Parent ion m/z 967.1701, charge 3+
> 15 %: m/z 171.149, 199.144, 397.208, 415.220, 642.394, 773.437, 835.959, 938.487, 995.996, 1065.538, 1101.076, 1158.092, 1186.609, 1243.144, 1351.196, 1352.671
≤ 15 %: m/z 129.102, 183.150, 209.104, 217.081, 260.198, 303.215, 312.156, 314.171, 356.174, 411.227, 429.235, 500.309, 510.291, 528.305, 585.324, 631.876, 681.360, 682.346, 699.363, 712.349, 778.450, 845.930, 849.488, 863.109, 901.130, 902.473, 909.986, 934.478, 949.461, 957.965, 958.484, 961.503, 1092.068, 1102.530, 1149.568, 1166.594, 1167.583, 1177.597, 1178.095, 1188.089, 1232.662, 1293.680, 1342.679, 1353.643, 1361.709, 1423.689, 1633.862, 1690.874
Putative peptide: VVDTLGNPIDGKGPIAGETYEMPLERK 99%
PTMs: none; Elemental formula: C127H207N33O42S; Error: +3.0 ppm; Bonds covered: 19 of 26; Source protein: ATP synthase subunit alpha (atpA, F0RHV5)
Ions assigned: y_2 at 303.22; y_5 at 642.39; y_6 at 773.44; y_7 at 902.47; y_8 at 1065.54; y_9 at 1166.59; y_11 at 1352.67; y_12 at 1423.69; y_12++ at 712.35; y_15 at 1690.87; y_15++ at 845.93; y_16++ at 909.99; y_17++ at 938.49; y_18++ at 996.00; y_20++ at 1101.08; y_21++ at 1158.09; y_22++ at 1186.61; y_23++ at 1243.14; y_24++ at 1293.68; y_25++ at 1351.20; y_25+++ at 901.13; b_2 at 199.14; b_3 at 314.17; b_4 at 415.22; b_5 at 528.31; b_6 at 585.32; b_7 at 699.36; b_23++ at 1178.10; y_1-H2O at 129.10; y_9-NH3 at 1149.57; y_20-H2O++ at 1092.07; y_22-H2O++ at 1177.60; y_25-NH3++ at 1342.68; b_4-H2O at 397.21; b_5-H2O at 510.29; b_7-H2O at 681.36; b_7-NH3 at 682.35; a_2 at 171.15; a_5 at 500.31; p-NH3+++ at 961.50; internal-DT at 217.08; internal-VDTL at 429.24

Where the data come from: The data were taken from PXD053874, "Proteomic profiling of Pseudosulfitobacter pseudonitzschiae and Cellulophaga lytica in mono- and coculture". Species in the dataset: Cellulophaga lytica and Pseudosulfitobacter pseudonitzschiae. Sample details: material: cells from agar colonies; medium: RMAR agar (1.2% agar). Proteolysis: trypsin. Run on Orbitrap Exploris 480, fragmented with HCD.